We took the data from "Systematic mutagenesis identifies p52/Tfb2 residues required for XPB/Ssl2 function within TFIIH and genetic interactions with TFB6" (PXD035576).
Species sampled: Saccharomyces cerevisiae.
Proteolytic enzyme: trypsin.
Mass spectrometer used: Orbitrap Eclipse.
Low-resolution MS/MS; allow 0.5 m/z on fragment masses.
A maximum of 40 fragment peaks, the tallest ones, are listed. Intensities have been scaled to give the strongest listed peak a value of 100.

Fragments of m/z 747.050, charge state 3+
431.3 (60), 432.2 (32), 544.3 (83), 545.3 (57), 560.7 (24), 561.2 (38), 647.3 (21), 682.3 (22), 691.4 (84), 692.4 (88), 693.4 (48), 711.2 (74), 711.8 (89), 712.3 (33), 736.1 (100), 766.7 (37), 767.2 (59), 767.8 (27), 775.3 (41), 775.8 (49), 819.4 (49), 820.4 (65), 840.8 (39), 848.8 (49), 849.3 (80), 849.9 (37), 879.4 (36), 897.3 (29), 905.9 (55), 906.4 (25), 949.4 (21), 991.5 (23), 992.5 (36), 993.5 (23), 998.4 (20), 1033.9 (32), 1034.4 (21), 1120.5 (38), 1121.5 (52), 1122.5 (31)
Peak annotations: {"998.4": "y17^2+", "906.4": "b7", "1120.5": "b9", "561.2": "b9^2+", "682.3": "b11^2+", "840.8": "b14^2+", "897.3": "b15^2+"}
Match: NEFLEIC[Carbamidomethyl]TILETC[Carbamidomethyl]GLVSIK [low]
Neutral mass: 2238.128 Da